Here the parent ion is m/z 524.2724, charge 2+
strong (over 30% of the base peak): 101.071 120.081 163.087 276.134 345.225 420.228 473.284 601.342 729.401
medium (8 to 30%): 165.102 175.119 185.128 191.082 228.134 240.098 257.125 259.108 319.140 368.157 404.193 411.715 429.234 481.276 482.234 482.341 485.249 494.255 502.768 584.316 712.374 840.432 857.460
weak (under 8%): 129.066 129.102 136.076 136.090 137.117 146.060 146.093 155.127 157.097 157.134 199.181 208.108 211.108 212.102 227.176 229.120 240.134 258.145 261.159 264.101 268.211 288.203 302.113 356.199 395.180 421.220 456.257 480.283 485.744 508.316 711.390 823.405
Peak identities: 101.071 = imm Q | 120.081 = imm F | 163.087 = a1 | 175.119 = y1 | 191.082 = b1 | 257.125 = int(QQ) | 288.203 = y2 | 302.113 = b2-17 | 319.140 = b2 | 345.225 = y3 | 429.234 = y7^2 | 456.257 = y4-17 | 473.284 = y4 | 584.316 = y5-17 | 601.342 = y5 | 712.374 = y6-17 | 729.401 = y6 | 840.432 = y7-17 | 857.460 = y7
Match: (+43.01)-FQQQQGLR, probability 99%
Modifications: carbamylation on the N-terminus
Calculated monoisotopic mass: 1046.5257 Da
Matched intensity: 58%
Bonds covered: 7 of 7
Protein match: Phosphoribosylformylglycinamidine synthase (PFAS, O15067)
Taxon: Homo sapiens

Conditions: In terms of species, the sample is from Homo sapiens. Sample details: material: cells; strain: 143B.TK- and its rho0 derivative (mixed); method: SILAC labelling, Q Exactive; silac mix: rho0 cells versus parental 143B.TK- cells. Digestion of the proteins employed trypsin. Which fragmentation method? HCD.